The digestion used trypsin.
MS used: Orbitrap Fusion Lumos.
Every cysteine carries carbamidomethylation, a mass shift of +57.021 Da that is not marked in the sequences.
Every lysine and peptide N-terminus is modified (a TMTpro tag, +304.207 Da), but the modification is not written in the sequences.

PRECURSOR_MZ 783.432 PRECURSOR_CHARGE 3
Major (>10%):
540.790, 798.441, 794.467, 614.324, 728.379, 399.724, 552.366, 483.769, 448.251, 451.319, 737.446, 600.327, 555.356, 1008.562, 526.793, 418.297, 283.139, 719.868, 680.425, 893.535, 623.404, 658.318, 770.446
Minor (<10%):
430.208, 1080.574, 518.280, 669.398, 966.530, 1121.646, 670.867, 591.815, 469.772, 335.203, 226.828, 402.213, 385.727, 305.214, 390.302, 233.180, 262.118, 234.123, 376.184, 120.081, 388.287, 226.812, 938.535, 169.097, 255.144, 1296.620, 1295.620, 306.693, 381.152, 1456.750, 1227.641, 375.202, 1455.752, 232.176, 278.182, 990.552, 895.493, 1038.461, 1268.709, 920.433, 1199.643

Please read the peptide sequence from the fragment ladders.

The neutral mass of the precursor (m/z 783.432, 3+) is 2347.274 Da.

In the y series, reading runs from the C-terminus and begins at water plus a proton (19.018):
y1 451.319: +432.301 = K(+304.21)
y2 552.366: +101.047 = T
y3 623.404: +71.038 = A
y4 680.425: +57.021 = G
y5 737.446: +57.021 = G
y6 794.467: +57.021 = G
y7 893.535: +99.068 = V
y8 1008.562: +115.027 = D
y9 1121.646: +113.084 = L/I
y10 1268.709: +147.063 = F
MH+ minus the last y ion: 1079.57 = unidentified residues

In the b series, reading runs from the N-terminus and begins at a proton (1.007):
b1 418.297: +417.290 = L/I with the terminal +304.21
b2 555.356: +137.059 = H
b? 669.398: +114.042 = perhaps N, or G + G
b? 798.441: +129.043 = E
b? 895.493: +97.052 = P
b? 966.530: +71.037 = A
b? 1080.574: +114.044 = N
b? 1227.641: +147.067 = F
b? 1455.752: +228.111 = possibly D + L/I, or E + V, or M + P

These singly charged ions give only part of the sequence: LH[gap 114.042]EPANFLDVGGGATK. Any L could be I.

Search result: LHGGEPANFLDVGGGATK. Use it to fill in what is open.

GG accounts for the 114.042 gap (calc. 114.043).
Its calculated mass is 2347.278 Da, and the precursor gives 2347.274.

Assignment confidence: high
Fragment assignments:
y1 +K: 451.319
y2 +T: 552.366
y3 +A: 623.404
y4 +G: 680.425
y5 +G: 737.446
y6 +G: 794.467
y7 +V: 893.535
y8 +D: 1008.562
y9 +L: 1121.646
y10 +F: 1268.709
b1 +L: 418.297
b2 +H: 555.356
b2²⁺: 278.182
b3²⁺ +G: 306.693
b4 +G: 669.398
b4²⁺: 335.203
b5 +E: 798.441
b5²⁺: 399.724
b6 +P: 895.493
b6²⁺: 448.251
b7 +A: 966.530
b7²⁺: 483.769
b8 +N: 1080.574
b8²⁺: 540.790
b9 +F: 1227.641
b9²⁺: 614.324
b10²⁺ +L: 670.867
b11 +D: 1455.752
b11²⁺: 728.379
y8-H2O: 990.552
b11-NH3²⁺: 719.868
a1: 390.302
a5: 770.446
a7: 938.535
a9: 1199.643
internal-PA: 169.097
internal-NF-CO: 234.123
internal-NF: 262.118
internal-PAN: 283.139
internal-NFL: 375.202
internal-FLD: 376.184
internal-HGGE: 381.152
internal-PANF: 430.208
internal-PANFLD: 658.318
F immonium: 120.081
intact tag: 305.214
b11 M+1: 1456.750